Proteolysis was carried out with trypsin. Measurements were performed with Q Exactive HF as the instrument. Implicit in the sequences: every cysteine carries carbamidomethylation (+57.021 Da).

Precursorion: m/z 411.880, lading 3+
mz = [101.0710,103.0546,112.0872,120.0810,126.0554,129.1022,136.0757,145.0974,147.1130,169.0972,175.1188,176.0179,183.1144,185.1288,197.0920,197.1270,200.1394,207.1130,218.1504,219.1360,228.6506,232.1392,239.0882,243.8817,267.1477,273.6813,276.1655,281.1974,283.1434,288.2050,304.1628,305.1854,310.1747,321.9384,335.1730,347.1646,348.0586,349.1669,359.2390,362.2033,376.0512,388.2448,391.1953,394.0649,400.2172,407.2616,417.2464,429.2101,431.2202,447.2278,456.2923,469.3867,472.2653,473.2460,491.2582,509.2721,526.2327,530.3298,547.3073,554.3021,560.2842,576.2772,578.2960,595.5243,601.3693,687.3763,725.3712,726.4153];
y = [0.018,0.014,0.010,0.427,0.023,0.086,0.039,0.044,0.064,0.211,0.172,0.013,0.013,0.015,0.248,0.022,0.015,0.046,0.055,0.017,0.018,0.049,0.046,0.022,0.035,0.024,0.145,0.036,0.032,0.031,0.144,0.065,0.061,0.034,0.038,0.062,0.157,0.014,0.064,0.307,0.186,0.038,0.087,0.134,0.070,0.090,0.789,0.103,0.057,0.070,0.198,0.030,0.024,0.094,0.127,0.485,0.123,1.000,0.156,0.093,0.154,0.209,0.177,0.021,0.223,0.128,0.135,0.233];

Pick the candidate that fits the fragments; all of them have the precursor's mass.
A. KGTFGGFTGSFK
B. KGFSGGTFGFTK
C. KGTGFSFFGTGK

Candidate C.

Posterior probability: 99%
Peak identities: {"509.2721": "y(5)", "120.0810": "F immonium", "362.2033": "y(4)", "169.0972": "b(2)-NH3", "578.2960": "b(6)", "560.2842": "b(6)-H2O", "725.3712": "b(7)", "491.2582": "b(5)", "473.2460": "b(5)-H2O", "129.1022": "y(1)-H2O", "305.1854": "y(3)", "147.1130": "y(1)"}